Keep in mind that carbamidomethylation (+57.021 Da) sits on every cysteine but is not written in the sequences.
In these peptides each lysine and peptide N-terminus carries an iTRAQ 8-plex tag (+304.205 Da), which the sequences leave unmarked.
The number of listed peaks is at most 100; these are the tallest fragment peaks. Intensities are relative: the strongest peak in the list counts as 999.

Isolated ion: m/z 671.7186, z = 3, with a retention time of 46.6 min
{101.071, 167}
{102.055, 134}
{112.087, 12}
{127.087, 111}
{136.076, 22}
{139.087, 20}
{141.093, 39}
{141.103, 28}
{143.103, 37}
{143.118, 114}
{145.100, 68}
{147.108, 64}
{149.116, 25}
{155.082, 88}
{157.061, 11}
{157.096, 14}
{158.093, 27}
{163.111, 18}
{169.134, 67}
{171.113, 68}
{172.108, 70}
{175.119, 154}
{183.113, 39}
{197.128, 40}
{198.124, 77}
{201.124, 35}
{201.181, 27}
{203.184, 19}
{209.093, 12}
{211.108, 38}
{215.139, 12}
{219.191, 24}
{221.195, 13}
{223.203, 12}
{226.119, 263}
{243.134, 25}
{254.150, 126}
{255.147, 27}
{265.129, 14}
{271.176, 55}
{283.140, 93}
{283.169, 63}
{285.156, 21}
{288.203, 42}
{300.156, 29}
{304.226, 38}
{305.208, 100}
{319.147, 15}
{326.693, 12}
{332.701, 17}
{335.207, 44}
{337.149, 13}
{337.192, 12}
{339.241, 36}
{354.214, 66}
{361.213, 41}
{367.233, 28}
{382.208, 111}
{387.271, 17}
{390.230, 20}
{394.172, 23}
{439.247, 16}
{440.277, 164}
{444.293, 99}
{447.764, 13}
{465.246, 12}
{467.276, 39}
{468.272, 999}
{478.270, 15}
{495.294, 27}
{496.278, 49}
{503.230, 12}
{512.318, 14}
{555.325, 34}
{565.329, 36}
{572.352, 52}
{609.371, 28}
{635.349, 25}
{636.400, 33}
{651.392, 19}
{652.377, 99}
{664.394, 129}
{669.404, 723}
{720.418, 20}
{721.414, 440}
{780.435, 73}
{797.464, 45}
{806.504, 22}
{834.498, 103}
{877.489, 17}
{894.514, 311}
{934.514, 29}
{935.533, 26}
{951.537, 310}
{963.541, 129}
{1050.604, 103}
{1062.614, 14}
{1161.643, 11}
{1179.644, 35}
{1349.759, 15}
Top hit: YPVGIEVGPQPQGVLR
Certainty: 0.99
Modified residues: only the fixed ones
Explained intensity: 82%
Backbone bonds with an ion: 15 of 15
Protein match: Aspartoacylase (ASPA, A0A452G2W5)
Precursor neutral mass: 2012.134 Da
Residues the ladder does not order: none
What each peak is: b1+ at 468.272; y6+ at 669.404; b4+ at 721.414; y8+ at 894.514; y9+ at 951.537; internal PQ at 226.119; Q immonium at 101.071; a1+ at 440.277; y1+ at 175.119; E immonium at 102.055; b6+ at 963.541; b3+ at 664.394; internal PVG at 254.150; internal GI-CO at 143.118; internal GP-CO at 127.087; internal VGPQ at 382.208; b5+ at 834.498; y10+ at 1050.604; y4+ at 444.293; y6-NH3+ at 652.377; internal GPQ at 283.140; internal GP at 155.082; internal PQ-CO at 198.124; y7-NH3+ at 780.435; internal GI at 171.113; internal PV-CO at 169.134; y2-NH3+ at 271.176; y5+ at 572.352; internal PVGIE at 496.278; y7+ at 797.464; y6++ at 335.207; y2+ at 288.203; internal PV at 197.128; b2+ at 565.329; y11+ at 1179.644; y5-NH3+ at 555.325; a3+ at 636.400; internal GIE at 300.156; y9-NH3+ at 934.514; internal PVGI at 367.233; y1-NH3+ at 158.093; internal PQGVL at 495.294; internal IE at 243.134; a5+ at 806.504; Y immonium at 136.076; internal QGV at 285.156; y8-NH3+ at 877.489; y3+ at 387.271; y8-NH3++ at 439.247; y13+ at 1349.759; b7+ at 1062.614; internal VG at 157.096; y8++ at 447.764; y6-NH3++ at 326.693; internal IE-CO at 215.139; R-NH3 immonium at 112.087; y11-H2O+ at 1161.643

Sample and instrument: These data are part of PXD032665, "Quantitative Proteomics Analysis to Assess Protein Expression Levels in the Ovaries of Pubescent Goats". Species of origin: Capra hircus. Experimental condition: strain: Anhui white goat; material: ovary; itraq mix: prepubertal and pubertal ovaries. Proteins were subjected to digestion with trypsin. What were the spectra measured on? Q Exactive HF.